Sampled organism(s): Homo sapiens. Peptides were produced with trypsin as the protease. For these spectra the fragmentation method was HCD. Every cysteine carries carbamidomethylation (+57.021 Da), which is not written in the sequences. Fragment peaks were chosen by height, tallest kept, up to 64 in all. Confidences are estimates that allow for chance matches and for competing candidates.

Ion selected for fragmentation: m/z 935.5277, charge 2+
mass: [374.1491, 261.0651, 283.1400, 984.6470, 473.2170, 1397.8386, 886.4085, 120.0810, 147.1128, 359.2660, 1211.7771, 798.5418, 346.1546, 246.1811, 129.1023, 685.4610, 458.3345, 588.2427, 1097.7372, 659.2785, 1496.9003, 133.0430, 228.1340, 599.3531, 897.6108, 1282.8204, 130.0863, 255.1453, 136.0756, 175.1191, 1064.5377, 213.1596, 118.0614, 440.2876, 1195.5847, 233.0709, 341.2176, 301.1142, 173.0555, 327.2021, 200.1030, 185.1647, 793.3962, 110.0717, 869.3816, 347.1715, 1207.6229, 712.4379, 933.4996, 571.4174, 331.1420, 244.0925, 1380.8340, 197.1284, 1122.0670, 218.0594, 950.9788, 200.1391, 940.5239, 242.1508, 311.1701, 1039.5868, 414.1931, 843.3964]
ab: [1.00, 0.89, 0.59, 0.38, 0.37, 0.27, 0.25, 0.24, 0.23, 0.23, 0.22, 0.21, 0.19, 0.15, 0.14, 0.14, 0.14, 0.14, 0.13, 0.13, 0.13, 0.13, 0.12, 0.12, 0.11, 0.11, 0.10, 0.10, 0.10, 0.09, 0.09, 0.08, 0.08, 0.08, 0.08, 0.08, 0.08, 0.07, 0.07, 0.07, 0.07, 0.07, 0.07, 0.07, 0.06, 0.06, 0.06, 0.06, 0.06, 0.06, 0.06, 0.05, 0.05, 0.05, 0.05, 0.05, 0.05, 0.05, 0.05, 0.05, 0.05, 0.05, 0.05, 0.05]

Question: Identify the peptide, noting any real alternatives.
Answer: [Carbamyl]-GCIVDANLSVLNLVIVK, 99%

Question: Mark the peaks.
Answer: 374.15: b3, 261.07: b2, 984.65: y9, 473.22: b4, 1397.84: y13, 886.41: b8, 147.11: y1, 359.27: y3, 1211.78: y11, 798.54: y7, 346.15: a3, 246.18: y2, 129.10: y1-H2O, 685.46: y6, 458.33: y4, 588.24: b5, 1097.74: y10, 659.28: b6, 1496.90: y14, 133.04: immonium C(cam), 228.13: NL internal, 897.61: y8, 1282.82: y12, 130.09: y1-NH3, 213.16: IV internal, 440.29: VLNL internal, 233.07: a2, 341.22: LNL internal, 301.11: DAN internal, 327.20: VLN internal, 185.16: IV-CO internal, 869.38: b8-NH3, 571.42: y5, 200.14: NL-CO internal

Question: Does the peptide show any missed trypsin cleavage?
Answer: No, none.

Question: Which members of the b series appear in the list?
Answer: b2, b3, b4, b5, b6 and b8.

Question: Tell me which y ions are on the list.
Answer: y1, y2, y3, y4, y5, y6, y7, y8, y9, y10, y11, y12, y13 and y14.